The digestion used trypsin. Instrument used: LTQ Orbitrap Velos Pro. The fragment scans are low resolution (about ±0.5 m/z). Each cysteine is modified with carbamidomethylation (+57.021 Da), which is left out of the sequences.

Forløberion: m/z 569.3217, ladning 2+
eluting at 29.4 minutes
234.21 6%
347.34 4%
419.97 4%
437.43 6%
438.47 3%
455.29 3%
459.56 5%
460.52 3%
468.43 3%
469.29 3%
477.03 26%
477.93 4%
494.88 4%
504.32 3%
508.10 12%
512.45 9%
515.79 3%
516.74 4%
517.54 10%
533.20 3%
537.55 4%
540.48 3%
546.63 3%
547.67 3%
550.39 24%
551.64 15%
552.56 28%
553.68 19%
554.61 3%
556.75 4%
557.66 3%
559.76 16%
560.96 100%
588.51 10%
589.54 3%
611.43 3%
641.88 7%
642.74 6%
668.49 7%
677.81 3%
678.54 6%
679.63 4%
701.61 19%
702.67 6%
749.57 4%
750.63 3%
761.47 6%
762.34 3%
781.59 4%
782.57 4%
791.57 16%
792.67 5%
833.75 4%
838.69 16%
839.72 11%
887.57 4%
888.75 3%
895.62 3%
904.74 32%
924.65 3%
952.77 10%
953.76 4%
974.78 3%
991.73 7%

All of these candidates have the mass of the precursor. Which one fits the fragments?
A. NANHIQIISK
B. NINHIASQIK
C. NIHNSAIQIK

(A)
b and y ion matches: 16 for A, 5 for B and 4 for C.

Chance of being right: 99%
What each peak is: 347.34 -> y3, 460.52 -> y4, 588.51 -> y5, 701.61 -> y6, 838.69 -> y7, 419.97 -> y7^2, 952.77 -> y8, 477.03 -> y8^2, 512.45 -> y9^2, 437.43 -> b4, 550.39 -> b5, 678.54 -> b6, 791.57 -> b7, 904.74 -> b8, 991.73 -> b9, 887.57 -> b8-NH3, 589.54 -> y5 iso1, 702.67 -> y6 iso1, 792.67 -> b7 iso1, 953.76 -> y8 iso1